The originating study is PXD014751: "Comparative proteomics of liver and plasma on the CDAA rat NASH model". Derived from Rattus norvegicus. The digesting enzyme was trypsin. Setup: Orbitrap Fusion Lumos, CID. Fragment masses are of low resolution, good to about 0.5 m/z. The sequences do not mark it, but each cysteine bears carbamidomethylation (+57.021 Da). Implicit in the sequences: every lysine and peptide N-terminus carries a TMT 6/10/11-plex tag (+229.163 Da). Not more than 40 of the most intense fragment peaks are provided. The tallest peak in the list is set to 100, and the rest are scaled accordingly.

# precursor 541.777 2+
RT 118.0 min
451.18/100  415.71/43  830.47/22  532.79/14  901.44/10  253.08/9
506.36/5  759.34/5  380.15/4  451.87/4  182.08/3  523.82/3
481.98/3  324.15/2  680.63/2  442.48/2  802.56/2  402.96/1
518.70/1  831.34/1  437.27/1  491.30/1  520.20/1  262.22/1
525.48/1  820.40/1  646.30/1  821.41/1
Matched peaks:
m/z 830.47: b5
m/z 532.79: parent-H2O++
m/z 901.44: b6
m/z 253.08: y2
m/z 759.34: b4
m/z 182.08: y1
m/z 324.15: y3
m/z 831.34: b5 iso1
m/z 646.30: b3
Possible sequences: {"CQQLAAY": "99%"}
Explained intensity: 27% | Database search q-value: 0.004 | Species: Rattus norvegicus | Precursor neutral mass: 1081.539 Da | Specificity: one end was not made by the enzyme | Residues the ladder does not order: C1-Q3